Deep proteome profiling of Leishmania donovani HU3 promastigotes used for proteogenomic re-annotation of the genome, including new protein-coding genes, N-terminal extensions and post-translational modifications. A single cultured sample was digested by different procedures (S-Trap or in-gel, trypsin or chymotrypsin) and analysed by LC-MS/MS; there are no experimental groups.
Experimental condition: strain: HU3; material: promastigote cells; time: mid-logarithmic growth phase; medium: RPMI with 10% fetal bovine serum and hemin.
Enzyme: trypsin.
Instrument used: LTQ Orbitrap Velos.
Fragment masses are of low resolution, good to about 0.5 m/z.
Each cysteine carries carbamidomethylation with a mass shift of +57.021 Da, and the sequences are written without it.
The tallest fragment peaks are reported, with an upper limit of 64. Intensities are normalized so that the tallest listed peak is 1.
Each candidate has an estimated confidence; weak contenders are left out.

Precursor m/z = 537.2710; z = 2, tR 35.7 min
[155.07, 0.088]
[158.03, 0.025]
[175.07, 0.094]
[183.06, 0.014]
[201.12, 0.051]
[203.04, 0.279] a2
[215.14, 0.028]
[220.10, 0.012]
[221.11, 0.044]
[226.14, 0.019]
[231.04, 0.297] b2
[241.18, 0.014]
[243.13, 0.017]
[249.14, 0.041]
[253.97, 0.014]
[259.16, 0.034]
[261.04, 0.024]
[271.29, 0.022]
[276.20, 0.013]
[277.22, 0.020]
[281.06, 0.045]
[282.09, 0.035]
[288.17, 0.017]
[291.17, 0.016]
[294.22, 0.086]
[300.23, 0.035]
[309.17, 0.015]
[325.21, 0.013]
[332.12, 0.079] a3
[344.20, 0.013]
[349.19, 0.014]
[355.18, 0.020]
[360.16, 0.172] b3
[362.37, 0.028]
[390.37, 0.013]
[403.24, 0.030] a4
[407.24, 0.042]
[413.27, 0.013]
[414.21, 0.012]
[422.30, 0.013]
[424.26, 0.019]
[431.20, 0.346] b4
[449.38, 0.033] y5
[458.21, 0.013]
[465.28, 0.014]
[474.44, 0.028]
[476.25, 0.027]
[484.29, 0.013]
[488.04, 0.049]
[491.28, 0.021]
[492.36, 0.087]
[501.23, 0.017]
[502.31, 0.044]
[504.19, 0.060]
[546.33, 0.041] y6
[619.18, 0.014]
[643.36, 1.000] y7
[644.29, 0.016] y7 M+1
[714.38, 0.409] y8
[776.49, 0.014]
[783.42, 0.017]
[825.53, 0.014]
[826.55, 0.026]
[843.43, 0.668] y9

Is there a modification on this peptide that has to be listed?
Negative.

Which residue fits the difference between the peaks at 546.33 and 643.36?
Between the peaks lies a gap of 97.03, matching proline (P), for which the residue mass is 97.05.

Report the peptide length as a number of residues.
Number of residues: 11.

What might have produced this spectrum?
VMEAPPSAGSK
Confidence in the match: high, 99%